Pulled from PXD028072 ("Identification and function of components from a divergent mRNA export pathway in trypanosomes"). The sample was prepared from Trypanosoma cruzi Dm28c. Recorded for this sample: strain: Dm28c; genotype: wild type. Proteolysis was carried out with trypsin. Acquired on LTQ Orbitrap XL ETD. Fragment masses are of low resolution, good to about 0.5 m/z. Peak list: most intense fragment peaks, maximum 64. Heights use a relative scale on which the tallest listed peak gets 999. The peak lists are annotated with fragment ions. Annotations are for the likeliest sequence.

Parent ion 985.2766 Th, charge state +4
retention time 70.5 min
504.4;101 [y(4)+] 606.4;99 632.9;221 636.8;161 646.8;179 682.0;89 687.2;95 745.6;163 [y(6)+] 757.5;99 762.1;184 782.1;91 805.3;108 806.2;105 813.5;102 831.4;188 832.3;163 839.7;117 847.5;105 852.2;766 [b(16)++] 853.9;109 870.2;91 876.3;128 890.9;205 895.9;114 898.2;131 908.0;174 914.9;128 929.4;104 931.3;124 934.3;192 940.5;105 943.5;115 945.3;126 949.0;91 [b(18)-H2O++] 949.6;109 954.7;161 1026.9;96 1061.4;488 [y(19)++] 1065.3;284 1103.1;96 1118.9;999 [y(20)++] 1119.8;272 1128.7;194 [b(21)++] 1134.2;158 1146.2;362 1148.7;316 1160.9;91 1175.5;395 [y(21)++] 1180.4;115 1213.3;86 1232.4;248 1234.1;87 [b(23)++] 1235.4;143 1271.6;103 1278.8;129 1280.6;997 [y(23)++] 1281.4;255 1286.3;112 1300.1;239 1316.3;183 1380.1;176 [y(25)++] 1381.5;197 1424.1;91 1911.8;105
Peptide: KLANDPNLTLVEAPLLDPNVQPLSAEQLQALQEEAR
Match confidence: low